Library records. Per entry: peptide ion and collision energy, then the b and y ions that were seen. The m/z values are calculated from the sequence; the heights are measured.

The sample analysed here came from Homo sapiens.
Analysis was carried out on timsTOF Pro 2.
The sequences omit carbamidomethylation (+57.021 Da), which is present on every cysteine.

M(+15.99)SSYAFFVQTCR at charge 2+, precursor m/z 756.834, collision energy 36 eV
235.075:44.7 = b2
322.107:50.7 = b3
436.197:64.6 = y3
485.170:100.0 = b4
556.207:54.0 = b5
564.256:86.7 = y4
663.324:81.3 = y5
703.276:67.3 = b6
810.393:89.4 = y6
850.344:21.3 = b7
957.461:66.0 = y7
1028.498:67.3 = y8
1191.562:26.0 = y9
1278.594:26.7 = y10
1365.626:42.0 = y11

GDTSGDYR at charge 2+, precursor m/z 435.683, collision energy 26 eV
338.182:82.8 = y2
453.209:65.5 = y3
510.231:100.0 = y4
597.263:71.5 = y5
698.310:67.2 = y6

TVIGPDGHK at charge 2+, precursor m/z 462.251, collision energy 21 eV
371.229:34.6 = b4
456.220:32.4 = y4
553.273:66.5 = y5
610.294:100.0 = y6
640.330:39.7 = b7
723.378:96.8 = y7
777.389:35.7 = b8

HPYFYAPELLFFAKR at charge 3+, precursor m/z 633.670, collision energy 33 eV
235.119:46.6 = b2
334.698:58.2 = y5++
354.661:47.0 = b5++
374.251:42.5 = y3
390.179:26.9 = b6++
398.182:30.2 = b3
503.227:29.1 = b8++
521.319:35.8 = y4
545.251:40.3 = b4
560.829:56.3 = y9++
616.311:36.9 = b10++
668.388:100.0 = y5
677.880:23.9 = y11++
708.314:59.3 = b5
779.351:51.1 = b6
781.472:70.9 = y6
881.472:26.5 = y14++
894.556:15.3 = y7
1005.446:30.6 = b8
1023.599:19.4 = y8
1118.531:16.0 = b9
1120.651:19.0 = y9
1231.615:21.3 = b10

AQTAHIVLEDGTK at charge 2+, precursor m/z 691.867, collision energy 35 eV
200.103:100.0 = b2
305.182:34.6 = y3
509.247:51.7 = b5
549.251:47.8 = y5
622.331:35.7 = b6
662.336:50.5 = y6
721.399:26.9 = b7
761.404:36.8 = y7
834.483:20.9 = b8
874.488:20.9 = y8
1011.547:39.6 = y9
1078.553:40.1 = b10
1082.584:45.0 = y10
1183.632:36.8 = y11

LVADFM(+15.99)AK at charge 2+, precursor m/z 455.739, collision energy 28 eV
365.185:67.5 = y3
512.254:64.9 = y4
627.281:55.2 = y5
693.328:39.6 = b6
698.318:100.0 = y6
797.386:86.4 = y7

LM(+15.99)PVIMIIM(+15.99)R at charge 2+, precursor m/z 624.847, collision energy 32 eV
261.127:26.1 = b2
548.323:100.0 = y4
570.332:84.1 = b5
679.363:83.0 = y5
792.447:92.0 = y6
891.515:42.0 = y7
988.568:30.7 = y8